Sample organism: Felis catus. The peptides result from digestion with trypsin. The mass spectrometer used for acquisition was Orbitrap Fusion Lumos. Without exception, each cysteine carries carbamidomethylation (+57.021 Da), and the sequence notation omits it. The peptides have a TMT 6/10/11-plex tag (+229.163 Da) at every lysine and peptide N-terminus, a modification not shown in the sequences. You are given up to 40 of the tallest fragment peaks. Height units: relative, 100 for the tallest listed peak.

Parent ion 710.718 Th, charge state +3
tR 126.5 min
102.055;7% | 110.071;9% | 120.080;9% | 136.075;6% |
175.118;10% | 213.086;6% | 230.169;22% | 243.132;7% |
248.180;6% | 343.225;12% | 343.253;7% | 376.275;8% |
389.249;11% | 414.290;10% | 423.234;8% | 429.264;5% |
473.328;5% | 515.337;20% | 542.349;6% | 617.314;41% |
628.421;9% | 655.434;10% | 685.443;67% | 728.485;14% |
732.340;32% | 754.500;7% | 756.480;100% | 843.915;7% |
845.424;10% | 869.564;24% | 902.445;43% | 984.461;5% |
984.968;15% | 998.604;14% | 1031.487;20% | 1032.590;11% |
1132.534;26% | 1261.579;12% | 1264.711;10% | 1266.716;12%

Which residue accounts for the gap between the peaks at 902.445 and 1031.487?
The interval measures 129.042 and matches glutamate (E), residue mass 129.043.

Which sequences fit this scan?
LATLGALETEGIDGHTFR, high

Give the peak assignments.
  756.480 b6
  685.443 b5
  902.445 y8
  617.314 y5
  732.340 y6
  1132.534 y10
  869.564 b7
  230.169 tag ion
  515.337 b3
  1031.487 y9
  998.604 b8
  728.485 a6
  1261.579 y11
  845.424 y7
  175.118 y1
  414.290 b2
  110.071 H immonium
  628.421 b4
  120.080 F immonium
  423.234 y3
  243.132 internal LE
  343.253 b1
  102.055 E immonium